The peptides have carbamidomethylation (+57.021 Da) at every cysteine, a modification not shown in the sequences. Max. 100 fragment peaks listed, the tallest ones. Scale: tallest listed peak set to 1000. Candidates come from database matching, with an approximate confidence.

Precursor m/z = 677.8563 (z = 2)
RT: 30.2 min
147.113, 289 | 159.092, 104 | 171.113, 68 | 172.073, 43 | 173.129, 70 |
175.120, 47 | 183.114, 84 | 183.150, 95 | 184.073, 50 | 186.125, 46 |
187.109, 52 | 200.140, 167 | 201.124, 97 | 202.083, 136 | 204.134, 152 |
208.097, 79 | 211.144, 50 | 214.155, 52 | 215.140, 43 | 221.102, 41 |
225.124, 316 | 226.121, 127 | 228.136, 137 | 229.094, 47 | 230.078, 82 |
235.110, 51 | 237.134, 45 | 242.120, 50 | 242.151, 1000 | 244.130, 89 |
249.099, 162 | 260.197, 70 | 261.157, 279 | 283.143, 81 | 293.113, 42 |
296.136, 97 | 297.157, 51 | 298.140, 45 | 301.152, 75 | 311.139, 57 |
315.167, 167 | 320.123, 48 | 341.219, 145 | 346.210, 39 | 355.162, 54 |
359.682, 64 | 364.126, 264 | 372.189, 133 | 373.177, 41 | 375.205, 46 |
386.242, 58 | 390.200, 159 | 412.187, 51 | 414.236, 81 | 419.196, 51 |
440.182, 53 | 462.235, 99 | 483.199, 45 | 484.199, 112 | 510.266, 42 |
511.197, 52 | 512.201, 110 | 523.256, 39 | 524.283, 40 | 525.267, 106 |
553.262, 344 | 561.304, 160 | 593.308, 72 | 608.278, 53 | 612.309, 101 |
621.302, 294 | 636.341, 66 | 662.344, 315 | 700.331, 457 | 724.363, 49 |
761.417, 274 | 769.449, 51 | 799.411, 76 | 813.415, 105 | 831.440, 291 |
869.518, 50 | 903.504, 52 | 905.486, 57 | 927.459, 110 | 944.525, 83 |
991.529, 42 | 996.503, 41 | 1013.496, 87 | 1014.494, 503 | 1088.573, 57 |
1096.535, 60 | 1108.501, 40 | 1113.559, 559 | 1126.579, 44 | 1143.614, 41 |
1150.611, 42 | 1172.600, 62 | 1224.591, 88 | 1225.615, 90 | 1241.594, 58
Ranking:
1) IQVSNIFYENK [0.99]
Modifications: none | Error: +3.8 ppm | Backbone bonds with an ion: 9 of 10 | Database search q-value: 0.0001 | Precursor neutral mass: 1353.698 Da
Assignments: 147.11: y1; 261.16: y2; 390.20: y3; 553.26: y4; 700.33: y5; 813.42: y6; 927.46: y7; 1014.49: y8; 1113.56: y9; 242.15: b2; 341.22: b3; 244.13: y2-NH3; 372.19: y3-H2O; 1096.54: y9-NH3; 1224.59: y10-NH3; 612.31: y10-H2O 2+; 225.12: b2-NH3; 524.28: b5-H2O; 525.27: b5-NH3; 214.16: a2; 184.07: internal SN-H2O; 187.11: internal VS; 200.14: internal QV-CO; 202.08: internal SN; 228.14: internal QV; 283.14: internal FY-CO; 293.11: internal YE; 297.16: internal QVS-H2O; 301.15: internal VSN; 311.14: internal FY; 315.17: internal QVS; 375.21: internal NIF; 414.24: internal VSNI; 440.18: internal FYE; 462.24: internal SNIF
Probably co-isolated: SAHPDIPIIGGNVVTSQQAK/3 at m/z 678.04, with 296.14: b3; 346.21: y3; 561.30: y5; 621.30: b6; 662.34: y6; 761.42: y7; 831.44: b8; 944.53: b9; 1088.57: y11; 1172.60: b12

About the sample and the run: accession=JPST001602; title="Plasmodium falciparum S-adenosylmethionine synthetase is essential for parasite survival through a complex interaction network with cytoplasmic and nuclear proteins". Sample details: organism: Plasmodium falciparum; strain: NF54; extract: streptavidin pull-down of biotinylated proteins; method: nanoLC-MS/MS Orbitrap Exploris 480 DDA positive mode. The digestion used trypsin. Fragmentation type: HCD.